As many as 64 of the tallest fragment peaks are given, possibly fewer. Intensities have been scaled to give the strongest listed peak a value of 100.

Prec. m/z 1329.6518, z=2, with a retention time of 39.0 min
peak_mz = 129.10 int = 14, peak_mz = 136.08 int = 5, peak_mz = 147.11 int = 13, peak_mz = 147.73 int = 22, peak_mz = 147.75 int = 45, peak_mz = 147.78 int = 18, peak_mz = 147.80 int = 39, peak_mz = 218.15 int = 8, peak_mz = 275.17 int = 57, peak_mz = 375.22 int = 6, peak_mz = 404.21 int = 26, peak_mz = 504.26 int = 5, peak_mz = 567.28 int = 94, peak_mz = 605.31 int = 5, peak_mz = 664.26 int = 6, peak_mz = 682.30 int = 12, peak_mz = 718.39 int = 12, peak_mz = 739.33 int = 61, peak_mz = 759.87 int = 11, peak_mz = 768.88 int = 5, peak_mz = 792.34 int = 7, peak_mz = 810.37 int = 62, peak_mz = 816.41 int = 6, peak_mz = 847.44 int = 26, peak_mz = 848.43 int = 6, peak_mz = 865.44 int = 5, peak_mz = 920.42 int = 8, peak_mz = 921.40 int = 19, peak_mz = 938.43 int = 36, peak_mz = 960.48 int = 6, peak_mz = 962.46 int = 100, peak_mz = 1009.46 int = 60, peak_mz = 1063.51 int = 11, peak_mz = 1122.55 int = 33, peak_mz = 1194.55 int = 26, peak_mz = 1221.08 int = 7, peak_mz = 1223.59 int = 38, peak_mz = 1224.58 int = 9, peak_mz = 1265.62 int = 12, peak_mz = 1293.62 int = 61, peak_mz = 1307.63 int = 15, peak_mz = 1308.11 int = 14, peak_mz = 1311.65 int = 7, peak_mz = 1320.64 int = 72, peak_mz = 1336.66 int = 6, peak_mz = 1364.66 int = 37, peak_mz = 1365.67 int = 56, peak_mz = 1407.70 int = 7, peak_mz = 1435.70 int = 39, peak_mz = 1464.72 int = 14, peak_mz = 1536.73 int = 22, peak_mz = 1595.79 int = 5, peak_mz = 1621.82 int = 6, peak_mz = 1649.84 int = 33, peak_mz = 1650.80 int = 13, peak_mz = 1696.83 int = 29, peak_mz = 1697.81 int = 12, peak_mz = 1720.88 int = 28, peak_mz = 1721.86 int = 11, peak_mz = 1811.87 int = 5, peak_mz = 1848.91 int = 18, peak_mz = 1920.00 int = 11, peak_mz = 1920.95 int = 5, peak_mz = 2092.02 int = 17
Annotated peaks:
mz,ion
147.11,y1 +K
218.15,y2 +A
275.17,y3 +G
404.21,y4 +E
567.28,y5 +Y
682.30,y6 +D
739.33,y7 +G
810.37,y8 +A
938.43,y9 +Q
1009.46,y10 +A
1122.55,y11 +L
1223.59,y12 +T
1365.67,y14 +AA
1464.72,y15 +V
1595.79,y16 +M
1696.83,y17 +T
1811.87,y18 +D
375.22,b3 +AFR
504.26,b4 +E
605.31,b5 +T
718.39,b6 +L
847.44,b7 +E
962.46,b8 +D
1063.51,b9 +T
1194.55,b10 +M
1293.62,b11 +V
1364.66,b12 +A
1435.70,b13 +A
1536.73,b14 +T
768.88,b14++
1649.84,b15 +L
1720.88,b16 +A
1848.91,b17 +Q
960.48,b18++ +A
2092.02,b20 +GD
1221.08,b23++ +YEG
129.10,y1-H2O
792.34,y8-H2O
920.42,y9-H2O
921.40,y9-NH3
759.87,b14-H2O++
816.41,b15-H2O++
1265.62,a11
1336.66,a12
1407.70,a13
1320.64,precursor-H2O++
136.08,imm Y
Ranking:
1. AFRETLEDTMVAATLAQAGDYEGAK | confident, 99%
PTMs: none
Elemental formula: C114H180N30O41S
Theoretical neutral mass: 2657.2643 Da
Mass error: +9.3 ppm
Share of listed intensity explained: 84%
Cleavages seen: 22 of 24
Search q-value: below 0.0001
Taxon: Nitratidesulfovibrio vulgaris
Precursor neutral mass: 2657.289 Da

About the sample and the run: Organisms in this study: Nitratidesulfovibrio vulgaris str. Hildenborough and Methanococcus maripaludis S2. Sample conditions: material: whole cells; medium: CCMA medium, anaerobic, 37 °C; time: stationary phase. Protease: trypsin. Mass spectrometer Orbitrap Exploris 480, fragmentation HCD.